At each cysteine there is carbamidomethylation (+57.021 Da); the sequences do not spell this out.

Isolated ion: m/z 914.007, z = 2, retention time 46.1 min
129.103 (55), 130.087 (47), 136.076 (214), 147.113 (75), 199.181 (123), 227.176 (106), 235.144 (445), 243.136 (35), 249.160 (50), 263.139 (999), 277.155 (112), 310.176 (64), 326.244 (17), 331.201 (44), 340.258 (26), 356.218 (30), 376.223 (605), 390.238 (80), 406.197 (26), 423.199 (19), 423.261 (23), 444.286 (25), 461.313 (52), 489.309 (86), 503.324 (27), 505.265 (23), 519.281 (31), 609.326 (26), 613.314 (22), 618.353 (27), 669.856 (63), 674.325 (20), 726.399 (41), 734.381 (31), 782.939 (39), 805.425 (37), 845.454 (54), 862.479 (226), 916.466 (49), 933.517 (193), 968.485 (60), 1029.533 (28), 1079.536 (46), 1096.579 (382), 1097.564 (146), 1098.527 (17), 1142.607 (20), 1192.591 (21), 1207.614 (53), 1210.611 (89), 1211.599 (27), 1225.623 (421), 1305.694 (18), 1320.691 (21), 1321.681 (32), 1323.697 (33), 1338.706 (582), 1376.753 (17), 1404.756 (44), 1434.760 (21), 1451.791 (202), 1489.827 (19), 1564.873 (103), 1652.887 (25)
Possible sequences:
  VYLILEYAPRGELYK | 99%
Modifications: none
Share of listed intensity explained: 87%
Cleavages seen: 11 of 14
Precursor neutral mass: 1825.999 Da
Order not fixed by the main ion series: V1-Y2, P9-R10, G11-E12
Peak identities:
* 129.10 = y(1)-H2O+
* 130.09 = y(1)-NH3+
* 136.08 = immonium Y
* 147.11 = y(1)+
* 199.18 = int. LI-CO
* 227.18 = int. LI
* 235.14 = a(2)+
* 243.14 = int. LE
* 249.16 = int. YL-CO
* 263.14 = b(2)+
* 277.16 = int. YL
* 310.18 = y(2)+
* 340.26 = int. LIL
* 356.22 = int. ILE
* 376.22 = b(3)+
* 390.24 = int. YLI
* 406.20 = int. LEY
* 423.26 = y(3)+
* 461.31 = a(4)+
* 489.31 = b(4)+
* 503.32 = int. YLIL
* 519.28 = int. ILEY
* 609.33 = y(5)+
* 613.31 = y(10)++
* 669.86 = y(11)++
* 726.40 = y(12)++
* 782.94 = y(13)++
* 845.45 = y(7)-NH3+
* 862.48 = y(7)+
* 933.52 = y(8)+
* 1096.58 = y(9)+
* 1207.61 = y(10)-H2O+
* 1225.62 = y(10)+
* 1320.69 = y(11)-H2O+
* 1321.68 = y(11)-NH3+
* 1338.71 = y(11)+
* 1376.75 = a(12)+
* 1404.76 = b(12)+
* 1434.76 = y(12)-NH3+
* 1451.79 = y(12)+
* 1564.87 = y(13)+

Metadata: Sample details: run type: standard. Fragmentation: HCD. Sample: chemically synthesised peptides.